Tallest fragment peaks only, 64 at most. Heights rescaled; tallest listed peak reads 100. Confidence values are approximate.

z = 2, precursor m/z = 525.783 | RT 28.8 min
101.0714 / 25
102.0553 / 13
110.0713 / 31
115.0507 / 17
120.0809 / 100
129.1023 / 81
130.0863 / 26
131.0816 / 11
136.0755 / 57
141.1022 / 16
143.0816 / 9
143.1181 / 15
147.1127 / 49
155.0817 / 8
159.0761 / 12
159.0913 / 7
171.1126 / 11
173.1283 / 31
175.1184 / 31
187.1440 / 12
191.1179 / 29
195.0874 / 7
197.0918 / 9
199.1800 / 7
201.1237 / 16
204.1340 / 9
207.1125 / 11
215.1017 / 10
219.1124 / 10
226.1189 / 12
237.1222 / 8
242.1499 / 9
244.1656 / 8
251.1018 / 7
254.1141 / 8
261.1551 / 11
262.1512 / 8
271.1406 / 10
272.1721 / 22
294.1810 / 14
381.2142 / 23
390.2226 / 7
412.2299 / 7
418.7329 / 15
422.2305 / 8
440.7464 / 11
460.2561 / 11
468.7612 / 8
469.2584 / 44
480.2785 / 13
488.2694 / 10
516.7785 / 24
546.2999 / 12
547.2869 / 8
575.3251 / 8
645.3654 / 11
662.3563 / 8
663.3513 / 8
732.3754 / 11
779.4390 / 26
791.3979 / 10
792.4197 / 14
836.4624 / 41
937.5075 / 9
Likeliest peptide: (+42.01)-ATGGK(+114.04)VSFK
Match confidence: 99%
Other possibilities: none
Mods: acetylation on the N-terminus and a diglycine remnant of ubiquitin on K5
Elemental formula: C46H75N13O15
Calculated mass: 1049.5506 Da
Bonds covered: 7 of 8
Organism: Arabidopsis thaliana
Neutral mass: 1049.551 Da
Identified fragments: 120.0809 (immonium F), 129.1023 (y1-H2O), 130.0863 (y1-NH3), 147.1127 (y1), 197.0918 (b2-H2O), 215.1017 (b2), 254.1141 (b3-H2O), 294.1810 (y2), 381.2142 (y3), 390.2226 (y6^2), 418.7329 (y7^2), 460.2561 (y8-H2O^2), 469.2584 (y8^2), 480.2785 (y4), 516.7785 (p-H2O^2), 779.4390 (y6), 836.4624 (y7), 937.5075 (y8)

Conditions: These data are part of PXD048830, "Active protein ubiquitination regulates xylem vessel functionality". Species of origin: Arabidopsis thaliana. Recorded for this sample: material: seedling; treatment: dexamethasone (DEX); dose: 10 uM; time: 6 h; medium: Murashige and Skoog medium; extract: ubiquitin remnant (K-ε-GG) peptide immunoprecipitation. Enzyme used for proteolysis: trypsin. Tandem mass spectra were obtained on Q Exactive Plus by means of HCD fragmentation.